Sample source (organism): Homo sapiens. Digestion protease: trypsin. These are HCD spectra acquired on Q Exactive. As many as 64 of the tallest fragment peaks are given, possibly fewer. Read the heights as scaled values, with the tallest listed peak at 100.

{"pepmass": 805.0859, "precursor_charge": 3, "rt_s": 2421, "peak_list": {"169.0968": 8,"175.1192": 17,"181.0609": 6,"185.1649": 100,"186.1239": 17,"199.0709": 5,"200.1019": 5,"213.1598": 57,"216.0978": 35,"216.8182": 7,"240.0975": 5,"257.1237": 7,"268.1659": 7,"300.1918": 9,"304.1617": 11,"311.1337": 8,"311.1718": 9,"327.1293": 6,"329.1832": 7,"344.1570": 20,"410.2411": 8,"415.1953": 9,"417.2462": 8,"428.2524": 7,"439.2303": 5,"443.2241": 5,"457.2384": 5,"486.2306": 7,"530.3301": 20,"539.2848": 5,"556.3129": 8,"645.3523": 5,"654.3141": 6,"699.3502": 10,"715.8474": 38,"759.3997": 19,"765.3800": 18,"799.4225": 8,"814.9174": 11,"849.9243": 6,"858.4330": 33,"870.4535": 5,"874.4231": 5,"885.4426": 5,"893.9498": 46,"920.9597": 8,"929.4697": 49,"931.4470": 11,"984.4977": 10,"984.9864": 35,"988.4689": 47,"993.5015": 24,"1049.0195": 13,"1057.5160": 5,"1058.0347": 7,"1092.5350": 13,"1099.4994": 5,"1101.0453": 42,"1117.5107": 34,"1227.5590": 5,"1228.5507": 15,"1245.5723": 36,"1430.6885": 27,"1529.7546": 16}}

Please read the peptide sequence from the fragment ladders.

Precursor neutral mass is 2412.236 Da (m/z 805.0859, charge state 3+).

With water plus a proton (19.018) as the starting point, the y ladder from the C-terminus reads:
y1 175.1192: +156.1014 = R
y2 304.1617: +129.0425 = E
y3 417.2462: +113.0845 = L/I
y4 530.3301: +113.0839 = L/I
y5 645.3523: +115.0222 = D
y6 759.3997: +114.0474 = N
y7 874.4231: +115.0234 = D
y8 931.4470: +57.0239 = G
y9 988.4689: +57.0219 = G
y10 1117.5107: +129.0418 = E
y11 1245.5723: +128.0616 = Q
y12 1430.6885: +185.1162 = K(+57.02)
y13 1529.7546: +99.0661 = V
The whole peptide (MH+) lies 883.49 above the last y ion, matching a gap that this step does not resolve

b series, N-terminal end first, starting from the mass of a proton (1.007):
b2 213.1598: +212.1525 = maybe L/I + V; order not shown
b3 300.1918: +87.0320 = S
b4 428.2524: +128.0606 = Q
b5 556.3129: +128.0605 = Q

Given the precursor mass, the b ion at 556.3129 and the y ion at 1529.7546 break bonds that are 328.18 apart: a gap that this step does not resolve

Partial sequence: <212.1525>SQQ<328.18>VK(cam)QEGGDNDLLER. Each L may be isoleucine.

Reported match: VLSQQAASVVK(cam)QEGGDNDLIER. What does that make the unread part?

VL accounts for the 212.1525 gap (calc. 212.152).
AASV accounts for the 328.18 gap (calc. 328.175).
Peptide mass: 2412.224 Da (calculated).

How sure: very likely
Fragment matches:
* 175.12 = y(1)
* 185.16 = a(2)
* 200.10 = int. QA
* 213.16 = b(2)
* 216.10 = int. SQ
* 257.12 = int. QQ
* 300.19 = b(3)
* 304.16 = y(2)
* 311.17 = int. LSQ-H2O
* 329.18 = int. LSQ
* 344.16 = int. SQQ
* 410.24 = b(4)-H2O
* 415.20 = int. SQQA
* 417.25 = y(3)
* 428.25 = b(4)
* 443.22 = int. K(cam)QE
* 457.24 = int. LSQQ
* 486.23 = y(9)-NH3^2
* 530.33 = y(4)
* 539.28 = b(5)-NH3
* 556.31 = b(5)
* 645.35 = y(5)
* 715.85 = y(12)^2
* 759.40 = y(6)
* 765.38 = y(13)^2
* 814.92 = y(14)^2
* 849.92 = y(15)-NH3^2
* 858.43 = y(15)^2
* 874.42 = y(7)
* 885.44 = y(16)-NH3^2
* 893.95 = y(16)^2
* 920.96 = y(17)-NH3^2
* 929.47 = y(17)^2
* 931.45 = y(8)
* 984.50 = y(18)-H2O^2
* 984.99 = y(18)-NH3^2
* 988.47 = y(9)
* 993.50 = y(18)^2
* 1049.02 = y(19)-NH3^2
* 1092.54 = y(20)-NH3^2
* 1099.50 = y(10)-H2O
* 1101.05 = y(20)^2
* 1117.51 = y(10)
* 1227.56 = y(11)-H2O
* 1228.55 = y(11)-NH3
* 1245.57 = y(11)
* 1430.69 = y(12)
* 1529.75 = y(13)